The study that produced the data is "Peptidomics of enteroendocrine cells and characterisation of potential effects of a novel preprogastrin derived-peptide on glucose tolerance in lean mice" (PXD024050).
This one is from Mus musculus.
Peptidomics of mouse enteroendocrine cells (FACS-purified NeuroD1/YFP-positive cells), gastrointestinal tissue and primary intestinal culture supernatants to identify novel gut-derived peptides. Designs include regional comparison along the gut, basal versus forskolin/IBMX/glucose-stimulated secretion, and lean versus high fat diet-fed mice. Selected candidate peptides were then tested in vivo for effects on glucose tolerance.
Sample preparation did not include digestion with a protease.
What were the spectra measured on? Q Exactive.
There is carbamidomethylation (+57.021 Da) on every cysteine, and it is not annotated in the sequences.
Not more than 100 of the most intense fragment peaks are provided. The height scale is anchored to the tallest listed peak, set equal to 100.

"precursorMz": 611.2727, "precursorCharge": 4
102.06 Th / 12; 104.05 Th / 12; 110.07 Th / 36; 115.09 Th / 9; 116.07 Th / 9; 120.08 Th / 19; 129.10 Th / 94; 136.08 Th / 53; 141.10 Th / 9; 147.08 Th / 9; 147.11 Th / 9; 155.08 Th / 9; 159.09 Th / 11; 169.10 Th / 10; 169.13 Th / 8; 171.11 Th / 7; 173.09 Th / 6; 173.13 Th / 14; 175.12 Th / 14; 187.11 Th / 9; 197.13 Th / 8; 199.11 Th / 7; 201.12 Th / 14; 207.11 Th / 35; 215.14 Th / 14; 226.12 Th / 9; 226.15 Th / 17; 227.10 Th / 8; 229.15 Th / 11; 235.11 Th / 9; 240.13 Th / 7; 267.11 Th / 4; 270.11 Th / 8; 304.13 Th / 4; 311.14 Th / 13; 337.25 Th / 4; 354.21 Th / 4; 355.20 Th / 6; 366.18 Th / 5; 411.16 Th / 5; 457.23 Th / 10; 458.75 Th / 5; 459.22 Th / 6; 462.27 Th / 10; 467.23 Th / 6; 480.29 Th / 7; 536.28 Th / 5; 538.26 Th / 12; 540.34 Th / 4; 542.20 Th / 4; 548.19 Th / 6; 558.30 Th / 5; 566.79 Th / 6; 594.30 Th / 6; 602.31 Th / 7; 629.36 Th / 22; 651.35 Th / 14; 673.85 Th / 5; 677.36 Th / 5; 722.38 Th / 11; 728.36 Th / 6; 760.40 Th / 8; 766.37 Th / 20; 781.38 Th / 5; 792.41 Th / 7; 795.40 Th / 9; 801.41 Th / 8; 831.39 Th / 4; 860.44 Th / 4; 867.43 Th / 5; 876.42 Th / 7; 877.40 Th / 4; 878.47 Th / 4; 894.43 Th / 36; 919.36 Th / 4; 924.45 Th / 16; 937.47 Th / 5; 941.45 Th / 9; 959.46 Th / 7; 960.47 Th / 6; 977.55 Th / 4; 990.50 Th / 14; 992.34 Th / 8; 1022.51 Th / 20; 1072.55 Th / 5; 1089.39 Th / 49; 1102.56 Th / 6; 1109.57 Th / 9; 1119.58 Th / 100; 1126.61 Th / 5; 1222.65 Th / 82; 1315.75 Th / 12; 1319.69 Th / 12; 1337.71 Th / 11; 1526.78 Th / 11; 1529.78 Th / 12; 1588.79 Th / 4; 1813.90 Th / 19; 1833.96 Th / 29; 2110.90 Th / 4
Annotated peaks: {"y1": 175.12, "y3": 467.23, "y4": 538.26, "y5": 651.35, "y6": 766.37, "y7": 894.43, "y8": 1022.51, "y9": 1119.58, "y18": 2110.90, "b2": 235.11, "y7-H2O": 876.42, "y7-NH3": 877.40, "y9-NH3": 1102.56, "a2": 207.11, "internal-PGD": 270.11, "internal-PKQ": 354.21, "internal-HTGD": 411.16, "E immonium": 102.06, "M immonium": 104.05, "H immonium": 110.07, "Y immonium": 136.08}
Leading candidate: AYPGDYDMHTGDPKQDLAYER
Conf.: very strong
Modifications: none
Elemental formula: C106H152N28O37S
Calculated monoisotopic mass: 2441.0594 Da
Share of listed intensity explained: 32%
Protein match: Eukaryotic translation initiation factor 3 subunit L (Eif3l, Q8QZY1)
Organism: Mus musculus
Measured neutral mass: 2441.062 Da